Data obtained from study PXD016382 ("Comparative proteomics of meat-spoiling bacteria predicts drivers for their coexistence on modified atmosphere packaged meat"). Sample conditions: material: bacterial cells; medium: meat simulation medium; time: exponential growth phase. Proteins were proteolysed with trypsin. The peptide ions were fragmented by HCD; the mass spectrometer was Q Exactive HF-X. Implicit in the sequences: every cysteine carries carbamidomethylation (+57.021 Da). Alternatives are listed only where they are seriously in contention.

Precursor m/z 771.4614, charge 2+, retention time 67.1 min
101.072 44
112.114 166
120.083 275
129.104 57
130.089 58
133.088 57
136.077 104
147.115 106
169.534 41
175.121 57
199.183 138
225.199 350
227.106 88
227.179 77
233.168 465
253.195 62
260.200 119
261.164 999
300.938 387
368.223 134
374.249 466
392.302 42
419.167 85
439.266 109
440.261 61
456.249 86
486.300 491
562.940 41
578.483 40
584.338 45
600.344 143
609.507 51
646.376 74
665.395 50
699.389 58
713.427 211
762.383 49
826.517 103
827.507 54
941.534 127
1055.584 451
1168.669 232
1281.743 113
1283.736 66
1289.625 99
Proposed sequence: LFLLNDLLNPEIK (99%)
Theoretical neutral mass: 1540.8865 Da | Precursor error: +14.1 ppm | Matched intensity: 68% | Bonds covered: 10 of 12 | Stretches of unproven order: L1-F2, P10-E11
Fragment ions:
- 120.083: immonium F
- 129.104: y1-H2O
- 130.089: y1-NH3
- 147.115: y1
- 199.183: int. LL-CO
- 227.106: int. PE
- 227.179: int. LL
- 233.168: a2
- 260.200: y2
- 261.164: b2
- 374.249: b3
- 456.249: int. LLND
- 486.300: y4
- 600.344: y5
- 699.389: b6-NH3
- 713.427: y6
- 826.517: y7
- 941.534: y8
- 1055.584: y9
- 1168.669: y10
- 1281.743: y11